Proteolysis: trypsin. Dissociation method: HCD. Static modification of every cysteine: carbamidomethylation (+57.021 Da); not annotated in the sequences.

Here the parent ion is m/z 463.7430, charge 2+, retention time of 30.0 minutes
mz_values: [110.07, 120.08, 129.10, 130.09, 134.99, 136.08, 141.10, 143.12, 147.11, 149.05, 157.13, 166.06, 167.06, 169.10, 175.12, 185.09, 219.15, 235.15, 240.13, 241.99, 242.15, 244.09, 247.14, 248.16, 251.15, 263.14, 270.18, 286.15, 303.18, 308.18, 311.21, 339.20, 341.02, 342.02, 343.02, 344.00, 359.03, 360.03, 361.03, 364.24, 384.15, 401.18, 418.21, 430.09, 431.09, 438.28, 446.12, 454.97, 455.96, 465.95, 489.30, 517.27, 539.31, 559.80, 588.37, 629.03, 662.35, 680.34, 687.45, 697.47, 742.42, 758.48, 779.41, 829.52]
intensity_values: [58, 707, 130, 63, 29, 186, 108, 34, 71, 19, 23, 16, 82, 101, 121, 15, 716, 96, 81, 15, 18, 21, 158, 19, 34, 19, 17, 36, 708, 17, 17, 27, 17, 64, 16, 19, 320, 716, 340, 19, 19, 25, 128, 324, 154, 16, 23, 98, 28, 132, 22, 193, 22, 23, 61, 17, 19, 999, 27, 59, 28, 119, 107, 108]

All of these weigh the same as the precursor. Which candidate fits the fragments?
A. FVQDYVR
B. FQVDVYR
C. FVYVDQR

It's C: FVYVDQR.

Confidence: 99%
Interpreted peaks: y1 175.12, y2 303.18, y3 418.21, y4 517.27, y5 680.34, y6 779.41, b2 247.14, y2-NH3 286.15, y3-NH3 401.18, a2 219.15, int. VY-CO 235.15, int. DQ 244.09, int. VY 263.14, imm. F 120.08, imm. Y 136.08